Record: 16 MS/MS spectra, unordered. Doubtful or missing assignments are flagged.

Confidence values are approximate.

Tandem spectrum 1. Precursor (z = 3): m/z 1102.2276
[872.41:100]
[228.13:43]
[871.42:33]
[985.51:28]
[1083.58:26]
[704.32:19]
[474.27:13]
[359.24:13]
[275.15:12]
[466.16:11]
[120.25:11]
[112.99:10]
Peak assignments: 228.13 -> b2; 359.24 -> y3; 474.27 -> y4; 704.32 -> y6; 872.41 -> y8; 985.51 -> y9
What it could be:
* LNIPIIGIVDTNC[+71.0371]DPDEIDVVIPAN[+0.9840]DDAIR (confidence 55%)

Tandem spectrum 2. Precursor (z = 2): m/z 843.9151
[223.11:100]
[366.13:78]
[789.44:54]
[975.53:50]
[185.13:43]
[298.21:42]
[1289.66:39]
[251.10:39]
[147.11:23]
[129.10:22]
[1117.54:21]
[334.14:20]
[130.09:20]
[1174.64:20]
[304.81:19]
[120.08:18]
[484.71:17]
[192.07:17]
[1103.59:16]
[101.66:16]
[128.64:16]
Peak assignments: no assignments
What it could be: unassigned

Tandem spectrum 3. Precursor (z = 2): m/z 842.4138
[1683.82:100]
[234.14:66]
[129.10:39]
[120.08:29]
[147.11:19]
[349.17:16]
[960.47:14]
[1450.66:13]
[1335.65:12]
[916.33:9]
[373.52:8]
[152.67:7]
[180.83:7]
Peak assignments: 120.08 -> imm F; 129.10 -> y1-H2O; 147.11 -> y1; 234.14 -> y2; 349.17 -> y3; 960.47 -> b8; 1335.65 -> b11; 1450.66 -> b12; 1683.82 -> precursor
What it could be:
* E(me)GFIRDVEFVEDSK (confidence 10%)
* EGFIRDVE(me)FVEDSK (confidence 10%)
* EGFIR(me)DVEFVEDSK (confidence 10%)
* EGFIRD(me)VEFVEDSK (confidence 5%)

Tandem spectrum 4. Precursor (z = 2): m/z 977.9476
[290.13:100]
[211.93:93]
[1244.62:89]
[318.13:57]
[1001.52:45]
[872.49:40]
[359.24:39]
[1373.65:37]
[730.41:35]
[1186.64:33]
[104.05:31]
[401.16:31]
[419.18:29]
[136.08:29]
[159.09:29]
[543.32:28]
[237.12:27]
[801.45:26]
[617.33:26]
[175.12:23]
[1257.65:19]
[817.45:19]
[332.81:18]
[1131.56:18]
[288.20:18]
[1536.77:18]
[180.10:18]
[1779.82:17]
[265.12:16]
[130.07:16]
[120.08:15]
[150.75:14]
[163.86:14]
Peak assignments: 104.05 -> imm M; 136.08 -> imm Y; 159.09 -> imm W; 175.12 -> y1; 237.12 -> TY-CO internal; 265.12 -> TY internal; 288.20 -> y2; 290.13 -> a2; 318.13 -> b2; 359.24 -> y3; 401.16 -> b3-H2O; 419.18 -> b3; 617.33 -> y5; 730.41 -> y6; 801.45 -> y7; 872.49 -> y8; 1001.52 -> y9; 1244.62 -> y11; 1373.65 -> y12
What it could be:
* MWTYENEEAAIE(me)DALR (confidence 60%)
* MWTYENEEAAIED(me)ALR (confidence 30%)

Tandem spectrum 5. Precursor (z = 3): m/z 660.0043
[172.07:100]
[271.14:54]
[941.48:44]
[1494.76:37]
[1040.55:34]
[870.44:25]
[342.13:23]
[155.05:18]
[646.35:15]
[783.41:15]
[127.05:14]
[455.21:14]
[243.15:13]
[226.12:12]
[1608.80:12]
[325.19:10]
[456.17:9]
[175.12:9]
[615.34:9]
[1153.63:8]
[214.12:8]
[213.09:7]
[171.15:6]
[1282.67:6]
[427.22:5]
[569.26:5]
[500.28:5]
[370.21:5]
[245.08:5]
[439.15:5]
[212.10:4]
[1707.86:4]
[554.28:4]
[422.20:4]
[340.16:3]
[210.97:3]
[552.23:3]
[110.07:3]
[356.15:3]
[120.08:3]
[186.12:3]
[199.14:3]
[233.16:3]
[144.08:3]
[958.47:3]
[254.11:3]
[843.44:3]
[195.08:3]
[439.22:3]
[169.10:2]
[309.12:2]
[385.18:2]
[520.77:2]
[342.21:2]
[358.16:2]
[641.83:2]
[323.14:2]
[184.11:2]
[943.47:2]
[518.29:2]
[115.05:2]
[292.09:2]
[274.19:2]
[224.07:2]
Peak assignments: no assignments
What it could be: unidentified

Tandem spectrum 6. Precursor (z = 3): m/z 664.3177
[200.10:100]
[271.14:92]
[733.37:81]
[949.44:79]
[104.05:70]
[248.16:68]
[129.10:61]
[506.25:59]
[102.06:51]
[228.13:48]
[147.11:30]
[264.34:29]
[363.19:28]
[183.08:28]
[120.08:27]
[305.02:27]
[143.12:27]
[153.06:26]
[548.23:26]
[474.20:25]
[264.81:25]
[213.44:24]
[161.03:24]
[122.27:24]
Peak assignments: 102.06 -> imm E; 104.05 -> imm M; 129.10 -> y1-H2O; 147.11 -> y1; 183.08 -> b2-NH3; 200.10 -> b2; 228.13 -> VQ internal; 248.16 -> y2; 271.14 -> b3; 363.19 -> y3; 506.25 -> y4; 733.37 -> y6; 949.44 -> y8
What it could be:
* AQAVAGVMGGAESEVQE(me)DTK (confidence 40%)

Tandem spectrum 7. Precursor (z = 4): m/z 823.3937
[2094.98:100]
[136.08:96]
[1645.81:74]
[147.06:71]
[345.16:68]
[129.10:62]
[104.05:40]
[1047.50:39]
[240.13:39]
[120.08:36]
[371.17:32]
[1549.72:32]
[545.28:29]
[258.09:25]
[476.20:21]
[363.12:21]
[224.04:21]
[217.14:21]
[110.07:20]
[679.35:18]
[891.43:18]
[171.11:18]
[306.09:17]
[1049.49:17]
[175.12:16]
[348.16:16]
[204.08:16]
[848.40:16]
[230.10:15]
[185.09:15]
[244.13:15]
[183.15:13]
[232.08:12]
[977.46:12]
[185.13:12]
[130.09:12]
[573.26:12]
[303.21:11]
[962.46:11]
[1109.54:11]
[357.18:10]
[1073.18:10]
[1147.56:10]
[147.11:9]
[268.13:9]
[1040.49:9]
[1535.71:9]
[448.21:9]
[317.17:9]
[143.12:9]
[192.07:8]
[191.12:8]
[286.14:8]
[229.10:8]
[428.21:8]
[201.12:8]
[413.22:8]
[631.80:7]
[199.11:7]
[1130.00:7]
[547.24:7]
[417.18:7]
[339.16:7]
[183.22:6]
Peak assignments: 104.05 -> imm M; 120.08 -> imm F; 129.10 -> y1-H2O; 130.09 -> y1-NH3; 136.08 -> imm Y; 143.12 -> a2; 147.11 -> y1; 171.11 -> b2; 244.13 -> AAT internal; 303.21 -> y2; 317.17 -> a3; 345.16 -> b3; 363.12 -> GC[+71.0371]M internal; 417.18 -> PMTS internal; 476.20 -> b4; 545.28 -> PMTSK internal; 891.43 -> y7; 962.46 -> y8; 1047.50 -> y18(2+); 1109.54 -> y9; 1549.72 -> y13
What it could be:
* IGC[+71.0371]MIAATTTYPMTSKPEDVFAAME[+14.0157]NERK (confidence 20%)
* IGC[+71.0371]MIAATTTYPMTSKPEDVFAAMENE[+14.0157]RK (confidence 20%)

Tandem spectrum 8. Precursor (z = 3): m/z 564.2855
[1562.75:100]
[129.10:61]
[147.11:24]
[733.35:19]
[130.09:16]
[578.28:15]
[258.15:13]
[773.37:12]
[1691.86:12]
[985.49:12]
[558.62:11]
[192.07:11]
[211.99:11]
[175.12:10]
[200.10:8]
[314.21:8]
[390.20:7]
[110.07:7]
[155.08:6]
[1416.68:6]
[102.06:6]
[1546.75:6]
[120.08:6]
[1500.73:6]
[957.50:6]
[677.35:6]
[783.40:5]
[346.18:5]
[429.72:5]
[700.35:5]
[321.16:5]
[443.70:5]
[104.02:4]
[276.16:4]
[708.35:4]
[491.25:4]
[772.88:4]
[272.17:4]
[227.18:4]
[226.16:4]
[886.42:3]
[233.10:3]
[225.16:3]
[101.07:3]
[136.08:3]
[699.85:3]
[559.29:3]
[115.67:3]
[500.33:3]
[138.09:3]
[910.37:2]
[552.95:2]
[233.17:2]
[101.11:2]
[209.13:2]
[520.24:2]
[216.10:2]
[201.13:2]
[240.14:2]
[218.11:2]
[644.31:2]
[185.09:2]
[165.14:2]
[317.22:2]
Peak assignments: 101.11 -> a1; 102.06 -> imm E; 129.10 -> y1-H2O; 130.09 -> y1-NH3; 147.11 -> y1; 155.08 -> PG internal; 209.13 -> b2-NH3; 216.10 -> TN internal; 226.16 -> b2; 258.15 -> y2-H2O; 276.16 -> y2; 390.20 -> y3; 491.25 -> y4; 558.62 -> precursor-NH3(3+); 578.28 -> y5; 677.35 -> y6; 699.85 -> b13-NH3(2+); 700.35 -> b13-NH3(2+) isotope; 708.35 -> b13(2+); 733.35 -> y13(2+); 772.88 -> b14(2+); 773.37 -> y14-NH3(2+); 1562.75 -> y14
What it could be:
* KPGMSR(me)DDLVSTNEK (confidence 35%)
* KPGMSRDD(me)LVSTNEK (confidence 25%)
* KPGMSRD(me)DLVSTNEK (confidence 25%)

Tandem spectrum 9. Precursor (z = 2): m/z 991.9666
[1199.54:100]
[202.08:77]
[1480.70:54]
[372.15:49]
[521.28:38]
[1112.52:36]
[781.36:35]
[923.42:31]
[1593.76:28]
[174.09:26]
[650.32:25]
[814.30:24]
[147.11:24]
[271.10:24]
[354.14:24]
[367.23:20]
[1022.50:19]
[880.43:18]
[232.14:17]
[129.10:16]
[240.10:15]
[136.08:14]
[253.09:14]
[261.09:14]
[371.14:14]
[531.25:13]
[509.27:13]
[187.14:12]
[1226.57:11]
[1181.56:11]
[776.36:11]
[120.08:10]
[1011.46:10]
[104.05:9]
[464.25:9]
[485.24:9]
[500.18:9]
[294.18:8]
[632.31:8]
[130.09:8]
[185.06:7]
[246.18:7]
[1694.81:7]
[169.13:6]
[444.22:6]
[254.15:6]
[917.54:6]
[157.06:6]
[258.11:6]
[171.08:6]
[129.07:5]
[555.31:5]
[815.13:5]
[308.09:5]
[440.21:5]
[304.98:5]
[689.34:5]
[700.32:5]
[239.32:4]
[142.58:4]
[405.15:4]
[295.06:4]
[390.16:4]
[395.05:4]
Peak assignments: 104.05 -> imm M; 129.10 -> y1-H2O; 130.09 -> y1-NH3; 147.11 -> y1; 174.09 -> a2; 185.06 -> b2-NH3; 202.08 -> b2; 246.18 -> y2; 261.09 -> ME internal; 271.10 -> b3-H2O; 372.15 -> b4-H2O; 390.16 -> b4; 464.25 -> y4; 485.24 -> b5-H2O; 521.28 -> y5; 632.31 -> y6-H2O; 650.32 -> y6; 781.36 -> y7; 880.43 -> y8; 1011.46 -> y9; 1112.52 -> y10; 1199.54 -> y11; 1480.70 -> y14; 1593.76 -> y15; 1694.81 -> y16
What it could be:
* NSSTID(-h2o)ALSTMVMEGSMVK (confidence 85%)

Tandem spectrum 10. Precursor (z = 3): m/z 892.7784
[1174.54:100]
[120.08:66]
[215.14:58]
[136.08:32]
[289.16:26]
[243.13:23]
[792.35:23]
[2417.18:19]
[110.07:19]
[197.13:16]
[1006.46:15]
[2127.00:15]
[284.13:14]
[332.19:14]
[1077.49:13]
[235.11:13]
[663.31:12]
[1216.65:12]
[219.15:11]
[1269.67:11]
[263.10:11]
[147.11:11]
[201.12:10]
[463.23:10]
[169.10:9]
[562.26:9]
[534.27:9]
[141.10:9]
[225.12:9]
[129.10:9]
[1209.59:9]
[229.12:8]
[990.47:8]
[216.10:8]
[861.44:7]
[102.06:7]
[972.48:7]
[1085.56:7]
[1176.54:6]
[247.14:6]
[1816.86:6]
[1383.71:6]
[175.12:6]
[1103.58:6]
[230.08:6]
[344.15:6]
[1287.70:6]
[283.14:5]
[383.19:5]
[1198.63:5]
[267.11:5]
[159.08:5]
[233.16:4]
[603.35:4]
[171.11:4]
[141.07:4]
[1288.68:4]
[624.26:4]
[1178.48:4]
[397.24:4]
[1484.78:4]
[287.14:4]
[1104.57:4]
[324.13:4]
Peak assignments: 102.06 -> a1; 110.07 -> imm H; 129.10 -> y1-H2O; 141.10 -> PA-CO internal; 147.11 -> y1; 169.10 -> PA internal; 201.12 -> VE-CO internal; 215.14 -> a2; 216.10 -> NT internal; 225.12 -> b2-H2O; 229.12 -> VE internal; 243.13 -> b2; 284.13 -> PAD internal; 287.14 -> ANT internal; 324.13 -> ADH internal; 332.19 -> y3; 344.15 -> DVE internal; 383.19 -> N(-nh3)TLA internal; 463.23 -> y4; 534.27 -> y5; 663.31 -> y6; 792.35 -> y7; 972.48 -> b9-H2O; 1006.46 -> y9; 1077.49 -> y10; 1085.56 -> b10-H2O; 1103.58 -> b10; 1174.54 -> y11; 1198.63 -> b11-H2O; 1216.65 -> b11; 1269.67 -> b12-H2O; 1287.70 -> b12; 1383.71 -> b13-H2O; 1484.78 -> b14-H2O; 2417.18 -> y23-NH3
What it could be:
* ELLN(-nh3)TLADHLLANTPADVEEAMGQK (confidence 65%)

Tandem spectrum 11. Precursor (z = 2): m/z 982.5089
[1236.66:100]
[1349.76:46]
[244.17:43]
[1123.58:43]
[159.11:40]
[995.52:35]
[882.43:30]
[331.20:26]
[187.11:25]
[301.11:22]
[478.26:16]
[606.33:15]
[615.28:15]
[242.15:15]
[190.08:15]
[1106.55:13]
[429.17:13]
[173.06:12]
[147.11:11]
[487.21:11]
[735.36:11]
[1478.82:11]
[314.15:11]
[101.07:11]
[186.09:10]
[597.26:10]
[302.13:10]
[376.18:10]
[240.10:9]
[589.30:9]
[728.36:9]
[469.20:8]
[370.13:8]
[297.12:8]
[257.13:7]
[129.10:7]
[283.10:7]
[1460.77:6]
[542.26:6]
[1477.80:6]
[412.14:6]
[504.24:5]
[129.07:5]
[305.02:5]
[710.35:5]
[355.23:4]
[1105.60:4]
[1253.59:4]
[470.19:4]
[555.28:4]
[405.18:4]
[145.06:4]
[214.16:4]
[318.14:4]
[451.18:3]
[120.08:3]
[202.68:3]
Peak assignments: 101.07 -> imm Q; 120.08 -> imm F; 129.10 -> y1-H2O; 145.06 -> N(deam)G-CO internal; 147.11 -> y1; 159.11 -> a2; 173.06 -> N(deam)G internal; 186.09 -> GQ internal; 187.11 -> b2; 214.16 -> QI-CO internal; 242.15 -> QI internal; 244.17 -> y2; 257.13 -> QQ internal; 301.11 -> N(deam)GQ internal; 302.13 -> b3; 314.15 -> GQQ internal; 331.20 -> y3; 355.23 -> QII internal; 405.18 -> FEQ internal; 429.17 -> N(deam)GQQ internal; 469.20 -> b5-H2O; 470.19 -> b5-NH3; 478.26 -> y4; 487.21 -> b5; 589.30 -> y5-NH3; 597.26 -> b6-H2O; 606.33 -> y5; 615.28 -> b6; 710.35 -> b7-H2O; 728.36 -> b7; 735.36 -> y6; 882.43 -> y7; 995.52 -> y8; 1106.55 -> y9-NH3; 1123.58 -> y9; 1236.66 -> y10; 1349.76 -> y11; 1460.77 -> y12-NH3; 1477.80 -> y12
What it could be:
* SVN(deam)GQQIIQLFEQFSPK (confidence 99%)

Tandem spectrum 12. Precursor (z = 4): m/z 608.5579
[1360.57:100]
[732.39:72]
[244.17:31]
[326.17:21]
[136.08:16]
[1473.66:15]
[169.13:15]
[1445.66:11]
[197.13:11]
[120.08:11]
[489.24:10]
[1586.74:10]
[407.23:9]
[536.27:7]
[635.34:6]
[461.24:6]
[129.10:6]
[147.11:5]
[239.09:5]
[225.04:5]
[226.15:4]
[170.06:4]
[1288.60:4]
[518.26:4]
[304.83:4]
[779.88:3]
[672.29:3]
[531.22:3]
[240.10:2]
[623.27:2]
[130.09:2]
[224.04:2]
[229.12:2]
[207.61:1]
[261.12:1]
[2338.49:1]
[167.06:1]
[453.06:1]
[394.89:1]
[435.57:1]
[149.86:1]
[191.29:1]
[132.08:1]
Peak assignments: 120.08 -> imm F; 129.10 -> y1-H2O; 130.09 -> y1-NH3; 136.08 -> imm Y; 147.11 -> y1; 169.13 -> PV-CO internal; 197.13 -> PV internal; 226.15 -> y2-H2O; 229.12 -> LD internal; 244.17 -> y2; 261.12 -> YP internal; 326.17 -> PVE internal; 407.23 -> y3; 489.24 -> PVEY internal; 518.26 -> y4-H2O; 536.27 -> y4; 635.34 -> y5; 732.39 -> y6; 1360.57 -> b12; 1445.66 -> a13; 1473.66 -> b13; 1586.74 -> b14
What it could be:
* FGVEALYQDALDILLPVEYPK + a calcium ion in place of two protons (+37.947 Da) (site open) (confidence 40%)

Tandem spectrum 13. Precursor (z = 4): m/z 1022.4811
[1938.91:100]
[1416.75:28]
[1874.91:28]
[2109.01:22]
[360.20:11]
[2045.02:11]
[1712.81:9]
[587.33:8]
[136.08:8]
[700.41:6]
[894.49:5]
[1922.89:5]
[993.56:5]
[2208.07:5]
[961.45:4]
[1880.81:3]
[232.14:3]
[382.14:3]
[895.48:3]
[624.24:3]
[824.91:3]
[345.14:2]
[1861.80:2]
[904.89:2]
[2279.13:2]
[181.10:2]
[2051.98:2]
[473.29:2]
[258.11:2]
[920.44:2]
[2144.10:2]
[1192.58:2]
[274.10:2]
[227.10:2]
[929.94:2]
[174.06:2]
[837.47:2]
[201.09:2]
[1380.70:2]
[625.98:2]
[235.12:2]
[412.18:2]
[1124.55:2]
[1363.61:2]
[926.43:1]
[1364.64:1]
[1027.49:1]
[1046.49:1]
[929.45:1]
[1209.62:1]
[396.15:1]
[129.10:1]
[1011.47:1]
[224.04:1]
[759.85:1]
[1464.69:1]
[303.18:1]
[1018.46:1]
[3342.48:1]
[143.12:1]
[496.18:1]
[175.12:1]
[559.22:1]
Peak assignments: 136.08 -> imm Y; 175.12 -> y1; 201.09 -> EA internal; 227.10 -> PE internal; 232.14 -> y2; 235.12 -> PH internal; 258.11 -> GEA internal; 274.10 -> SGE internal; 303.18 -> y3; 345.14 -> ASGE internal; 360.20 -> y4; 382.14 -> b2; 412.18 -> PEGQ internal; 473.29 -> y5; 496.18 -> b3; 559.22 -> PEGQM(ox) internal; 587.33 -> y6; 624.24 -> b4; 700.41 -> y7; 837.47 -> y8; 894.49 -> y9; 904.89 -> b15(2+); 961.45 -> y19-NH3(2+); 993.56 -> y10; 1018.46 -> b18(2+); 1046.49 -> y21-NH3(2+); 1363.61 -> b10; 1380.70 -> y14; 1712.81 -> y17; 1861.80 -> b16-H2O; 1874.91 -> y19-CH4SO; 1938.91 -> y19; 2045.02 -> y21-CH4SO; 2051.98 -> y20; 2109.01 -> y21; 2208.07 -> y22; 2279.13 -> y23
What it could be:
* YW(diox)NQYPHQTLTASGEAVGLPEGQM(ox)GNSEVGHLNIGAGR (confidence 85%)

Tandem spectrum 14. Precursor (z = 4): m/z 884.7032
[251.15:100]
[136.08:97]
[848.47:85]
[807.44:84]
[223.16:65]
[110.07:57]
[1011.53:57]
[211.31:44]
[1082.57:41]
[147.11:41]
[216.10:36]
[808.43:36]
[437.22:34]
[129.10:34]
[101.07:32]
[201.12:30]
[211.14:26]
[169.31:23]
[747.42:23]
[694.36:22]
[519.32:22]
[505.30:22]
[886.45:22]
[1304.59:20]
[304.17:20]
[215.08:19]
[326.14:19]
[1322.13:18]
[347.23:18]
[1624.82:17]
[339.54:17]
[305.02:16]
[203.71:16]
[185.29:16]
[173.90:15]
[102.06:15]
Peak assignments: 101.07 -> imm Q; 110.07 -> imm H; 129.10 -> y1-H2O; 136.08 -> imm Y; 147.11 -> y1; 201.12 -> y4-NH3(2+); 211.14 -> LP internal; 216.10 -> NT internal; 223.16 -> a2; 251.15 -> b2; 304.17 -> b3-H2O; 347.23 -> y3; 437.22 -> b4; 505.30 -> y5; 694.36 -> b7; 747.42 -> y7; 807.44 -> b8; 848.47 -> y8; 1011.53 -> y9; 1082.57 -> y10
What it could be:
* HLADISGLPLVGADHLVDATQNTDAYTE(me)VSASLK (confidence 35%)

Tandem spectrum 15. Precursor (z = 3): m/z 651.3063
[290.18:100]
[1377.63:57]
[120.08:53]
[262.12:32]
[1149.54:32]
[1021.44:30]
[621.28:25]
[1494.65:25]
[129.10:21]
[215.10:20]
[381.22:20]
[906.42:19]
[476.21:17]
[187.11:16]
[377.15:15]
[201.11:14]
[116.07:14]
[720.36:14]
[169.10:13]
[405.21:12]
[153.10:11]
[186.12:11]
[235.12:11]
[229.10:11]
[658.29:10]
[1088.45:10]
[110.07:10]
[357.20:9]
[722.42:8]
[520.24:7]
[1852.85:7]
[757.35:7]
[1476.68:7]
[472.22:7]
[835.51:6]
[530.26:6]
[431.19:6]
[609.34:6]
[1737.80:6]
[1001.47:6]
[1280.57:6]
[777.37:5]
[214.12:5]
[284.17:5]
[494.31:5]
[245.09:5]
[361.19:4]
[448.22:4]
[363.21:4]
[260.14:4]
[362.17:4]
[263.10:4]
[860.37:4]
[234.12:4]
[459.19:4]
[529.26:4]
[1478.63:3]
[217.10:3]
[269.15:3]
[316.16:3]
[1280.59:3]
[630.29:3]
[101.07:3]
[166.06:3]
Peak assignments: 120.08 -> imm F; 186.12 -> NV-CO internal; 187.11 -> a2; 201.11 -> PM-CO internal; 214.12 -> NV internal; 215.10 -> b2; 229.10 -> PM internal; 234.12 -> FN-CO internal; 260.14 -> MK internal; 262.12 -> FN internal; 290.18 -> y2; 357.20 -> PMK internal; 361.19 -> FNV internal; 362.17 -> b3; 377.15 -> DFN internal; 405.21 -> y3; 448.22 -> a4; 459.19 -> b4-NH3; 472.22 -> PMKD internal; 476.21 -> b4; 520.24 -> y4; 621.28 -> y5; 658.29 -> PMKDGE internal; 720.36 -> y6; 906.42 -> y8; 1021.44 -> y9; 1149.54 -> y10; 1280.59 -> y11; 1377.63 -> y12; 1476.68 -> y13; 1737.80 -> y15; 1852.85 -> y16
What it could be:
* VDFNVPMKDGEVTDDTR(me) (confidence 85%)

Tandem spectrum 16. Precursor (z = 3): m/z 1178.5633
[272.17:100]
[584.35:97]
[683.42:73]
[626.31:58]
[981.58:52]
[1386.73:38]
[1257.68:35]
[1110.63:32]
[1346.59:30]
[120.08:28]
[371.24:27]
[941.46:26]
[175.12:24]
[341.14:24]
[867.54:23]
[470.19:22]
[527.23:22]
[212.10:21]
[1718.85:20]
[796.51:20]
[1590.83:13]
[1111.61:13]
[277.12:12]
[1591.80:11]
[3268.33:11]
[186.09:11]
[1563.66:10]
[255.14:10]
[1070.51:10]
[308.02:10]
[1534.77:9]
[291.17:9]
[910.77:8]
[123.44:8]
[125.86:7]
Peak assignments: 120.08 -> imm F; 175.12 -> y1; 186.09 -> b2; 212.10 -> PN internal; 255.14 -> y2-NH3; 272.17 -> y2; 277.12 -> EF internal; 341.14 -> EPN internal; 371.24 -> y3; 470.19 -> EPNE internal; 527.23 -> b5; 584.35 -> y6; 626.31 -> b6; 683.42 -> y7; 796.51 -> y8; 867.54 -> y9; 941.46 -> b8; 981.58 -> y10; 1070.51 -> b9; 1110.63 -> y11; 1257.68 -> y12; 1346.59 -> b11; 1386.73 -> y13; 1590.83 -> y15
What it could be:
* GQFGHVW(ox)IEFEPNEEGAGFEFENAIVGGVVPR (confidence 75%)

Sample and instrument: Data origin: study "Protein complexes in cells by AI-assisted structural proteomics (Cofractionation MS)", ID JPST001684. Sample from Bacillus subtilis subsp. subtilis str. 168. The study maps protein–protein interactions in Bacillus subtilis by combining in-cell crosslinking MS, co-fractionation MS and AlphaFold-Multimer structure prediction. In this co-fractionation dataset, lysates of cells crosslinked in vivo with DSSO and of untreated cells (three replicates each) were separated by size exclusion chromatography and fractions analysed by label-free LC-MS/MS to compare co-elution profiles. The sample was digested using trypsin. Recorded on Q Exactive.